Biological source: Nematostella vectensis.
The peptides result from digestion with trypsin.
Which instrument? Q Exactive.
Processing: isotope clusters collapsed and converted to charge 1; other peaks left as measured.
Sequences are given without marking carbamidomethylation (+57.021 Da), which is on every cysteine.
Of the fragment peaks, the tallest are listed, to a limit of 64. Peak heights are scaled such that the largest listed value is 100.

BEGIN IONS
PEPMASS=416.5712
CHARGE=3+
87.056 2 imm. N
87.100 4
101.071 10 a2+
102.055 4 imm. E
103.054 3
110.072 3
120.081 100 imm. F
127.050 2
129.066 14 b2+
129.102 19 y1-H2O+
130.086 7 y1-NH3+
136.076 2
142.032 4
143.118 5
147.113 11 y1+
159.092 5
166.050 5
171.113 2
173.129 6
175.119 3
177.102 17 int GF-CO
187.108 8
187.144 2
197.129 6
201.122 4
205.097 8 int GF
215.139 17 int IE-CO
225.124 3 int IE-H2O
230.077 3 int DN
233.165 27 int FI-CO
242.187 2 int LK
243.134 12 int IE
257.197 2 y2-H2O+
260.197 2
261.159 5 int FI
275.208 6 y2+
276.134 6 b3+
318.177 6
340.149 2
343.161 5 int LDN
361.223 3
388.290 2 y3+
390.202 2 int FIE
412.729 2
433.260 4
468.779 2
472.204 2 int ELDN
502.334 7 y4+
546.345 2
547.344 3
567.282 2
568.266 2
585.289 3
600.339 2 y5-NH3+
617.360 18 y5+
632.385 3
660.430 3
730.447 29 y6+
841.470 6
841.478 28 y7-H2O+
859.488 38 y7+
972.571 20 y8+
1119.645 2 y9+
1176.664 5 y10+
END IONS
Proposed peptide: AGFIELDNLKK [99%]
Modified residues: none; Elemental formula: C57H94N14O17; Theoretical neutral mass: 1246.6921 Da; Cleavages seen: 10 of 10; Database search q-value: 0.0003; Observed mass: 1246.692 Da